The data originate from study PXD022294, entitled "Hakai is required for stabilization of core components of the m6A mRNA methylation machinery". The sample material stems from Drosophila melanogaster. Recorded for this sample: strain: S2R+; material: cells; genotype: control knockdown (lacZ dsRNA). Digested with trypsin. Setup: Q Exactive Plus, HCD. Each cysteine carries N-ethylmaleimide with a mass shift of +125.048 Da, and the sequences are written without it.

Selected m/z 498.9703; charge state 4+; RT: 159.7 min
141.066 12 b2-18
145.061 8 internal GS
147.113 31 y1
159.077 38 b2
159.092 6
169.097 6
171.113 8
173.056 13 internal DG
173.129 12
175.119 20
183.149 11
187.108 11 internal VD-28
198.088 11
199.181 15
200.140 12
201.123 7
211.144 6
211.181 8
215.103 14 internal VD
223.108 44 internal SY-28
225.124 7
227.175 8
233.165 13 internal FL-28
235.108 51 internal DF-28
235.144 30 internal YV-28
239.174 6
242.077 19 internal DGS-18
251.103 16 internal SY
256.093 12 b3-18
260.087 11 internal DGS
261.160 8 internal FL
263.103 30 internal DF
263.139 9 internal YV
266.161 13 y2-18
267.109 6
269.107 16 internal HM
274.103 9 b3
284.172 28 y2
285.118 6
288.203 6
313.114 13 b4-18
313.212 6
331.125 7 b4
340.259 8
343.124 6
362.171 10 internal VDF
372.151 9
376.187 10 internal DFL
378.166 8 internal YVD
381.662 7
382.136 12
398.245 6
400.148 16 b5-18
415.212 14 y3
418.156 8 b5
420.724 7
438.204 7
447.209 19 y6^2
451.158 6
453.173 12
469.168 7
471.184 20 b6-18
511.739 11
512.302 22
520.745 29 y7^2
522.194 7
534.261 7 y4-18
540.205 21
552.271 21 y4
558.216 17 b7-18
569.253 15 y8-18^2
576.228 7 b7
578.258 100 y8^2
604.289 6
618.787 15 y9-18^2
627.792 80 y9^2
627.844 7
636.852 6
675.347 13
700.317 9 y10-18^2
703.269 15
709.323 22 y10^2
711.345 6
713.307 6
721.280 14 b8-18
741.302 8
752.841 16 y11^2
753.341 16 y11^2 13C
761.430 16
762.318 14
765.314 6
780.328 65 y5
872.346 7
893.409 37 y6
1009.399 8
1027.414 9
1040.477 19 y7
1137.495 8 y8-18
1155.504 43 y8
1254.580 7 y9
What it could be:
- GTDGSASYVDFLCHMHK [firm, 99%]
Calculated mass: 1991.8506 Da; Error: +0.8 ppm; Cleavages seen: 15 of 16; Protein: Secretory 24CD, isoform C (Sec24CD, M9PC99)